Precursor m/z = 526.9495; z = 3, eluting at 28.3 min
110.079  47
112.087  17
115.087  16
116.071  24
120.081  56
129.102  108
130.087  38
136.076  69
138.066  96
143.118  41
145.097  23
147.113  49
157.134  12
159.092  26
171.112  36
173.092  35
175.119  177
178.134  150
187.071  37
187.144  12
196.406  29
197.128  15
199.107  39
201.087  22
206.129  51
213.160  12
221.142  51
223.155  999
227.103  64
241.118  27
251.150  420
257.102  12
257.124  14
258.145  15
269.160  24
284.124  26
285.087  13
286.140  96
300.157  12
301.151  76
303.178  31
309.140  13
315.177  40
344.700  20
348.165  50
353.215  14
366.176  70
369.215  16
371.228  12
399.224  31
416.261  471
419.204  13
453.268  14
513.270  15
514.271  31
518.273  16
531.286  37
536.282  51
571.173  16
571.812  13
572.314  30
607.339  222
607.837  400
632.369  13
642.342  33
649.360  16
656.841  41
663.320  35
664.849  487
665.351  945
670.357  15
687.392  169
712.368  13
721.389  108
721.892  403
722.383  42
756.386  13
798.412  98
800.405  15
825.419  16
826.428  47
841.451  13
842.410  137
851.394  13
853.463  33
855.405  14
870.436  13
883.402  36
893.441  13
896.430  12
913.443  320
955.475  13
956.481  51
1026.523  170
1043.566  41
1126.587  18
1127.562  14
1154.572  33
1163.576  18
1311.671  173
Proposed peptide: HIN[Deamidated]AVLAGDRDIGAR, probability 0.99
Error: -0.5 ppm
Explained intensity: 54%
Bonds covered: 11 of 14
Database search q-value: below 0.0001
Species: Sordaria macrospora
Precursor neutral mass: 1577.827 Da
Residues whose order the peaks leave open: A7-D9, G13-A14
Ions assigned:
175.12: y1
303.18: y3
416.26: y4
531.29: y5
687.39: y6
1043.57: y10
571.81: y11++
607.34: y12++
664.85: y13++
721.39: y14++
251.15: b2
366.18: b3
536.28: b5
649.36: b6
1163.58: b11
513.27: y5-H2O
514.27: y5-NH3
670.36: y6-NH3
842.41: y8-NH3
913.44: y9-NH3
1026.52: y10-NH3
1311.67: y13-NH3
348.17: b3-H2O
419.20: b4-H2O
518.27: b5-H2O
223.16: a2
143.12: internal-AV-CO
171.11: internal-AV
187.07: internal-N[Deamidated]A
213.16: internal-VL
286.14: internal-N[Deamidated]AV
300.16: internal-IN[Deamidated]A
399.22: internal-IN[Deamidated]AV
112.09: imm. R-NH3

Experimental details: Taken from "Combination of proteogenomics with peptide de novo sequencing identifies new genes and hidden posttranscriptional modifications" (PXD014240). Sample origin: Sordaria macrospora. Recorded for this sample: strain: R19027 (wild type); genotype: wild type; genome: PRJNA391581; material: mycelium; time: 7 days; medium: BMM liquid medium; method: trypsin digestion, pH 8. Peptides were generated by digestion with trypsin.